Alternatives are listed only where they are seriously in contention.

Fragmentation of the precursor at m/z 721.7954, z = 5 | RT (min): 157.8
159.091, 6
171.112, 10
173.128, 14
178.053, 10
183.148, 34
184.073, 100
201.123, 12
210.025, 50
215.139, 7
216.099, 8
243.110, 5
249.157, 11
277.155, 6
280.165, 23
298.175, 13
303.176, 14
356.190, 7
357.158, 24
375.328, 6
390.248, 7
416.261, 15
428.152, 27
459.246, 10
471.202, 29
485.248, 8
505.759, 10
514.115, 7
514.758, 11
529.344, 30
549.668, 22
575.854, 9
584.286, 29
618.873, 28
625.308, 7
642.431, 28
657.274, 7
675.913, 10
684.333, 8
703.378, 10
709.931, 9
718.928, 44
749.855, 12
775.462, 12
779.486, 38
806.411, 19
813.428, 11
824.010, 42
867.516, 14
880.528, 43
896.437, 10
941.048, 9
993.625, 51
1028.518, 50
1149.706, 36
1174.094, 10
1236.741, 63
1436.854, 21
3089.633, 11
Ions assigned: 303.176 y3 +GAR | 416.261 y4 +L | 529.344 y5 +L | 642.431 y6 +L | 779.486 y7 +H | 390.248 y7++ | 880.528 y8 +T | 993.625 y9 +L | 1149.706 y11 +GV | 1236.741 y12 +S | 618.873 y12++ | 1436.854 y14 +SI | 718.928 y14++ | 775.462 y15++ +I | 824.010 y16++ +P | 549.668 y16+++ | 867.516 y17++ +S | 941.048 y18++ +F | 277.155 b2 +LY | 485.248 b4 +AH | 813.428 b7 +LSQ | 1028.518 b9 +SQ | 514.758 b9++ | 749.855 b13++ | 806.411 b14++ +L | 709.931 y14-H2O++ | 505.759 b9-H2O++ | 684.333 b12-NH3++ | 249.157 a2 | 171.112 int. LG | 173.128 int. LS-CO | 201.123 int. LS | 215.139 int. LT | 216.099 int. SQ | 243.110 int. QN | 280.165 int. SPI-H2O | 298.175 int. SPI | 356.190 int. QNL | 357.158 int. QPM | 471.202 int. PMQN | 584.286 int. PMQNL
Suggested sequence: LYAHLSQSQPMQNLLFSPISISGVLTHLLLGAR
Assignment confidence: probable
Elemental formula: C164H266N44O45S
Calculated monoisotopic mass: 3603.9599 Da
Error: -5.4 ppm
Backbone bonds with an ion: 20 of 32
Protein match: Plasma protease C1 inhibitor isoform X1 (LOC106609962, A0ABM3F5N5)
Protein positions: 264-296
Neutral mass: 3603.941 Da
Order not shown by the fragments: L1-Y2, A3-H4, L5-Q7, S8-Q9, P10-N13, S20-I21, G23-V24, G31-R33

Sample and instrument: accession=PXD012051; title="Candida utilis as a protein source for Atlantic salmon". Species: Salmo salar. The protease here was trypsin. Data were collected on Q Exactive.